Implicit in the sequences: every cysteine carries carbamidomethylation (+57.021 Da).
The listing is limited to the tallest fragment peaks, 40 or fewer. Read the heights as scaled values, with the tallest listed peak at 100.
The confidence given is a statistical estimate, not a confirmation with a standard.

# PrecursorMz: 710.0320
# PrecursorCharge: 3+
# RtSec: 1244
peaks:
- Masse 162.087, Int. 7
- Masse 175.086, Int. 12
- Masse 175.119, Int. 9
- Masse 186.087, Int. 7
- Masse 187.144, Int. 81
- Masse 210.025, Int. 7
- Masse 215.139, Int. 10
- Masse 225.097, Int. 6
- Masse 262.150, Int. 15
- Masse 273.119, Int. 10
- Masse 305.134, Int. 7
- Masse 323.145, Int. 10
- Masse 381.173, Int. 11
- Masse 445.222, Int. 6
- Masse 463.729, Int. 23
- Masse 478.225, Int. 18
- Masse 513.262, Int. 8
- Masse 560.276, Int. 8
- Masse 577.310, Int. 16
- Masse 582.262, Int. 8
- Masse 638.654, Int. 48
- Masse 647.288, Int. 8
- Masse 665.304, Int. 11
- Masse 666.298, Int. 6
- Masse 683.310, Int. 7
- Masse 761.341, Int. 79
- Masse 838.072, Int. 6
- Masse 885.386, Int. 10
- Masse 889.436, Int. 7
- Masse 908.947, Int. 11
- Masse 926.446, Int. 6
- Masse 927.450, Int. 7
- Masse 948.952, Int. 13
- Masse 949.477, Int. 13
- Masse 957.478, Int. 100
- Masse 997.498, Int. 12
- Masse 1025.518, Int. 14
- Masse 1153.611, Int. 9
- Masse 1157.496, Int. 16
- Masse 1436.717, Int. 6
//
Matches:
#1 TLPGM(diox)NRPIQVKPADSESR [0.35]
Assignments:
175.119 → y1
187.144 → a2
215.139 → b2
262.150 → y2
381.173 → y7++
445.222 → y8++
478.225 → y4
638.654 → y17+++
761.341 → y7
889.436 → y8
908.947 → y16++
957.478 → y17++

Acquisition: The sample under study is from Homo sapiens. Experimental condition: method: Orbitrap Fusion Lumos, label-free. Digest: trypsin. MS2 fragmentation method: HCD.